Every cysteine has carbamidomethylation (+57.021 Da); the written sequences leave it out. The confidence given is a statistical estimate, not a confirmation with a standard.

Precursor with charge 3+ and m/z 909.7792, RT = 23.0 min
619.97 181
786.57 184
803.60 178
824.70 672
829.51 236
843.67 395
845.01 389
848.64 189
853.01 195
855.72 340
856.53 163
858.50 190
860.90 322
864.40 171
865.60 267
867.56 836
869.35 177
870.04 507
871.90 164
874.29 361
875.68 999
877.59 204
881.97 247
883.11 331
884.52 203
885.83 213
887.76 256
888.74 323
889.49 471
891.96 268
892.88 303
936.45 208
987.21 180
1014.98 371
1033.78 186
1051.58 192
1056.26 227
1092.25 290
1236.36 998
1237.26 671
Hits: no confident match

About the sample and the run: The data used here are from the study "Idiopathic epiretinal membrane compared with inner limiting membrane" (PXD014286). The material is from Homo sapiens. Sample details: material: epiretinal membrane; clinical group: idiopathic epiretinal membrane. The proteins underwent trypsin digestion. For these measurements the instrument was Orbitrap Fusion and fragmentation was done by CID. Expect fragment mass errors of up to 0.5 m/z.